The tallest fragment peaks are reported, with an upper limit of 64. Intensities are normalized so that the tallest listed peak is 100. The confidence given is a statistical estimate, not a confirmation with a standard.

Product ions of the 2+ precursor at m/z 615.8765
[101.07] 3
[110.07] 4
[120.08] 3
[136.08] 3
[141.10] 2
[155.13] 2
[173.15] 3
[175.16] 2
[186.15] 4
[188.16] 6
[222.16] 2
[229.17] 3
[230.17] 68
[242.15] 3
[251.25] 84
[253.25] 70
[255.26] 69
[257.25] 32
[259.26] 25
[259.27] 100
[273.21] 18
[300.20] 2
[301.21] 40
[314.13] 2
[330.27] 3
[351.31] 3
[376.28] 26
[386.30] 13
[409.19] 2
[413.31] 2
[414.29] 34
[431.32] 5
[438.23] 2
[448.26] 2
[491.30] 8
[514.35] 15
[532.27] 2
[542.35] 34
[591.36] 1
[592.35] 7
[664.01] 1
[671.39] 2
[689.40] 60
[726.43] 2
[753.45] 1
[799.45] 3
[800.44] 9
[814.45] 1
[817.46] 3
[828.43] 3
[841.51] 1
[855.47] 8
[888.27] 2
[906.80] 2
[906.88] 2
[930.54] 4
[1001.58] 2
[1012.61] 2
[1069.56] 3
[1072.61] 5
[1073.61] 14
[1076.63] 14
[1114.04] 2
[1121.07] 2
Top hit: [TMT6plex]-ALQPTDK[TMT6plex] (prob. 0.99)
Mods: a TMT 6/10/11-plex tag on the N-terminus and a TMT 6/10/11-plex tag on K7
Calculated mass: 1229.7385 Da
Precursor mass error: -0.1 ppm
Share of listed intensity explained: 42%
Species: Mytilus galloprovincialis
Marked peaks:
Q immonium 101.07
intact tag 230.17
a1 273.21
b1 301.21
int. PTD 314.13
y1 376.28
a2 386.30
b2 414.29
y2 491.30
a3 514.35
b3 542.35
y3 592.35
y4-H2O 671.39
y4 689.40
y5-H2O 799.45
y5-NH3 800.44
y5 817.46
b6 855.47
y6 930.54

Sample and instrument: The sample derives from Mytilus galloprovincialis. Peptides were produced with trypsin as the protease. Which instrument? LTQ Orbitrap Elite.